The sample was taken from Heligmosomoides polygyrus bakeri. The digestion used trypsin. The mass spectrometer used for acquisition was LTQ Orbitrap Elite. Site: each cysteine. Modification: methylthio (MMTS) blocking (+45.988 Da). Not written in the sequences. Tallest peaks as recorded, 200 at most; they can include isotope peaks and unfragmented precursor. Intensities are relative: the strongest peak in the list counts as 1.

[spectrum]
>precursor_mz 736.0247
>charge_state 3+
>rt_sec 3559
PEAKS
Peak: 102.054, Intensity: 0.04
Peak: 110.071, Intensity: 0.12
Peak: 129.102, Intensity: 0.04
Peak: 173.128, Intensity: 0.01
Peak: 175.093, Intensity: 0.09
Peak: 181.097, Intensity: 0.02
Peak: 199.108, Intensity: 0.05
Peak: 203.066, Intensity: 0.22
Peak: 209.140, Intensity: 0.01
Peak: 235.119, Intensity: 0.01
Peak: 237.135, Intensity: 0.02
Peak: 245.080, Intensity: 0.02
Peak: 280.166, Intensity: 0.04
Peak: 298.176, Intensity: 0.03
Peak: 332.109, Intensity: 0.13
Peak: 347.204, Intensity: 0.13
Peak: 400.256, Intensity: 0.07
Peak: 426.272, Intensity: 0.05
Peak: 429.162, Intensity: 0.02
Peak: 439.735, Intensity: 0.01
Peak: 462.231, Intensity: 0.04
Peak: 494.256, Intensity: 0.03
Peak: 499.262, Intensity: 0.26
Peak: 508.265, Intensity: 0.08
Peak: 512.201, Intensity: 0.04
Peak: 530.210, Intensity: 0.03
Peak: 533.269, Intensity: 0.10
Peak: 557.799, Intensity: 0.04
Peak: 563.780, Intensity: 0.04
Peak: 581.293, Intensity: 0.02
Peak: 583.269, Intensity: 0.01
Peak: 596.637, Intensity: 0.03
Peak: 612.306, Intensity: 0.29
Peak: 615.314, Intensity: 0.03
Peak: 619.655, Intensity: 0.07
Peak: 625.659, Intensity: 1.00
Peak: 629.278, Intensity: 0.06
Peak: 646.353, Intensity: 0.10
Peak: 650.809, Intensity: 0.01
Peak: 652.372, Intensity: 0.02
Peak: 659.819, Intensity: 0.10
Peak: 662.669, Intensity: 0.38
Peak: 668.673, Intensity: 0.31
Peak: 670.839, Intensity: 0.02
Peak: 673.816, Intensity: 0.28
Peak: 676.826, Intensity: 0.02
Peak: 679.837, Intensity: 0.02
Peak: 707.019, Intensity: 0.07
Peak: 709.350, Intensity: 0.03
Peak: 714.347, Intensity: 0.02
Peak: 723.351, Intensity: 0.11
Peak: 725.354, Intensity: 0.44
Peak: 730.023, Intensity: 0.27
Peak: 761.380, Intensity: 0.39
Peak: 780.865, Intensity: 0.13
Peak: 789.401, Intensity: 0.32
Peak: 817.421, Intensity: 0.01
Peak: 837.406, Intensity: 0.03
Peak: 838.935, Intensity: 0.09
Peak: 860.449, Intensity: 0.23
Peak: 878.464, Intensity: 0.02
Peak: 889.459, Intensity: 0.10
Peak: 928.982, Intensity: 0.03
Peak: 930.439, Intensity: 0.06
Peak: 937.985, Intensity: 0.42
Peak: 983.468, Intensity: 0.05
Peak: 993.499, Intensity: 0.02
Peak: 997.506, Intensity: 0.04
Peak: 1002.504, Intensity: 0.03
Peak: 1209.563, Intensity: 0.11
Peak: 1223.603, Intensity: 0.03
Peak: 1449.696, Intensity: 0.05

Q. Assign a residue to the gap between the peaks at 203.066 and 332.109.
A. They sit 129.043 apart, and that matches glutamate (E) (residue mass 129.043).

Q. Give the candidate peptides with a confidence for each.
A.
1. SDEPTVKPEPEHVDIADTAR (99%)

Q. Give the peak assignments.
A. 102.05 = imm(E), 110.07 = imm(H), 181.10 = int PT-H2O, 199.11 = int PT, 203.07 = b2, 209.14 = int HV-CO, 237.14 = int HV, 280.17 = int PTV-H2O, 298.18 = int PTV, 332.11 = b3, 347.20 = y3, 426.27 = int PTVK, 429.16 = b4, 462.23 = y4, 499.26 = y9++, 512.20 = b5-H2O, 530.21 = b5, 533.27 = y5, 563.78 = y10++, 612.31 = y11++, 625.66 = y17+++, 629.28 = b6, 646.35 = y6, 652.37 = int PTVKPE, 668.67 = y18+++, 673.82 = b12++, 676.83 = y12++, 707.02 = y19+++, 714.35 = b13-H2O++, 723.35 = b13++, 725.35 = y13++, 730.02 = prec-H2O+++, 761.38 = y7, 780.87 = b14++, 789.40 = y14++, 837.41 = b15++, 838.94 = y15++, 860.45 = y8, 889.46 = y16++, 928.98 = y17-H2O++, 930.44 = b17++, 937.99 = y17++, 983.47 = b9, 993.50 = y18-H2O++, 997.51 = y9, 1002.50 = y18++, 1209.56 = b11, 1223.60 = y11, 1449.70 = y13